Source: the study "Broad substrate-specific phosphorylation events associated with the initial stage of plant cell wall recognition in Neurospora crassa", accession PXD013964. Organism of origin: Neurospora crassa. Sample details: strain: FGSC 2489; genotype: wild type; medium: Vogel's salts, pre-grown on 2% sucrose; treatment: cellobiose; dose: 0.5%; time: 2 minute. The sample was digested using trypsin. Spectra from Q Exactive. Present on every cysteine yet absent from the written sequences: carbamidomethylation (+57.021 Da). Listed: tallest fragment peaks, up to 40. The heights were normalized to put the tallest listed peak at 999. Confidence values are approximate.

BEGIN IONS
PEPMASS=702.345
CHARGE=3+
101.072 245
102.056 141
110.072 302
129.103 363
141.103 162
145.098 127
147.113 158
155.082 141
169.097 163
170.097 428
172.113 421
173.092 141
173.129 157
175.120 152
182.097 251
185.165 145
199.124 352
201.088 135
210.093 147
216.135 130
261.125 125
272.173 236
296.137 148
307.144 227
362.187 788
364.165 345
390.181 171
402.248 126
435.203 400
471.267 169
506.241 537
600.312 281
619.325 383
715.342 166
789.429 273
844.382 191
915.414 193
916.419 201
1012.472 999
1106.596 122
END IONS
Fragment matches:
147.11,y1 +K
307.14,y2 +C
364.17,y3 +G
435.20,y4 +A
506.24,y5 +A
619.33,y6 +L
789.43,y8 +GL
173.09,b2 +AT
129.10,y1-H2O
155.08,b2-H2O
145.10,a2
101.07,imm(Q)
102.06,imm(E)
Plausible peptides:
  ATQNEVSKEEAEGLLAAGCK | 90%
Modifications: only the fixed ones | Formula: C86H145N25O34S | Theoretical neutral mass: 2104.0106 Da | Matched intensity: 34% | Backbone bonds with an ion: 8 of 19 | From protein: NADP-specific glutamate dehydrogenase (gdh, P00369) | Residues: 312-331 | Protein's organism: Neurospora crassa | Cleavage: one end was not made by the enzyme